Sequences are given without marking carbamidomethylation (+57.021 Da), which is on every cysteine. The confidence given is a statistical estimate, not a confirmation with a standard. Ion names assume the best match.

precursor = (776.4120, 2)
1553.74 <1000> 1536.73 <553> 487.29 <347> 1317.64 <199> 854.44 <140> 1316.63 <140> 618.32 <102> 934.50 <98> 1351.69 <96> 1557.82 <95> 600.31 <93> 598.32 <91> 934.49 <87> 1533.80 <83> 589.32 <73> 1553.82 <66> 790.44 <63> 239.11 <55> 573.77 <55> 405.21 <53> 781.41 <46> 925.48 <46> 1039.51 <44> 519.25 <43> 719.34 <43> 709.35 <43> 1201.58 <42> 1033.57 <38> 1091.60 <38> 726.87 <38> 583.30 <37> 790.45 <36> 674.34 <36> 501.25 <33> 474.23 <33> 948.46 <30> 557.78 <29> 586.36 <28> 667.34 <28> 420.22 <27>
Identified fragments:
* 487.29 = y(5)
* 586.36 = y(6)
* 790.45 = y(8)
* 934.50 = y(10)
* 1033.57 = y(11)
* 1351.69 = y(14)
* 726.87 = y(15)^2+
* 519.25 = b(5)
* 618.32 = b(6)
* 667.34 = y(14)-18^2+
* 501.25 = b(5)-18
* 600.31 = b(6)-18
* 948.46 = b(10)-18
Plausible peptides: {"VTFNGVGSGFVPGSVK": "90%"}
Modified residues: none
Molecular formula: C71H110N18O21
Monoisotopic mass: 1550.8093 Da
Error: +0.1 ppm
Explained intensity: 24%
Protein: YceI-family periplasmic protein (CCNA_03503, A0A0H3CBR8)
Position in protein: 160-175
Taxon: Caulobacter vibrioides
Neutral mass: 1550.809 Da
Residues the ladder does not order: F3-G5, G7-S8, G9-F10, P12-K16

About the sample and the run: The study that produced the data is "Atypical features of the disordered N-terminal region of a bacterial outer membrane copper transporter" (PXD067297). Sample from Caulobacter vibrioides NA1000. Recorded for this sample: strain: NA1000; medium: PYE. Protein cleavage by trypsin. Spectrometer: timsTOF Pro.